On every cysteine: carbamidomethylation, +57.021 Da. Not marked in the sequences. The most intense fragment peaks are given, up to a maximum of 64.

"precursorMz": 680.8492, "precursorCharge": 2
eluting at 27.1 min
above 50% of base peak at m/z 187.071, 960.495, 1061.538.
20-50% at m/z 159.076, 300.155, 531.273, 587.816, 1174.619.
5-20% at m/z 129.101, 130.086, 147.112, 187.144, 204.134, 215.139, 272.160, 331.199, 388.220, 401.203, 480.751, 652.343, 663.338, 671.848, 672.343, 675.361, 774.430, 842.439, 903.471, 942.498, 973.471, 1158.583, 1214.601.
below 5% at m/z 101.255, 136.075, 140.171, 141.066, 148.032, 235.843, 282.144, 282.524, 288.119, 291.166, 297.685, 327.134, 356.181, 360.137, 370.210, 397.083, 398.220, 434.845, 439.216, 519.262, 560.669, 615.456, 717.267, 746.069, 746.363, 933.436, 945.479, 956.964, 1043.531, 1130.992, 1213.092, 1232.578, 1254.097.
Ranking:
* GELTGEVRMPSGK (tentative, 50%)
* GEITGEVRMPSGK (tentative, 50%)
Observed mass: 1359.684 Da
Marked peaks (best match):
mz,ion
147.112,y1+
204.134,y2+
291.166,y3+
388.220,y4+
519.262,y5+
675.361,y6+
774.430,y7+
903.471,y8+
960.495,y9+
480.751,y9++
1061.538,y10+
531.273,y10++
1174.619,y11+
587.816,y11++
652.343,y12++
187.071,b2+
300.155,b3+
401.203,b4+
842.439,b8+
973.471,b9+
129.101,y1-H2O+
130.086,y1-NH3+
370.210,y4-H2O+
1043.531,y10-H2O+
282.144,b3-H2O+
159.076,a2+
272.160,a3+
945.479,a9+
671.848,precursor-H2O++
672.343,precursor-NH3++
187.144,internal LT-CO
215.139,internal LT
288.119,internal TGE

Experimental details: Species: Homo sapiens. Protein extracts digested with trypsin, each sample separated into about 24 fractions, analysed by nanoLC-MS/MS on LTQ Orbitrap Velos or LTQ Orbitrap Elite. Digested with trypsin. The experiment used HCD for fragmentation.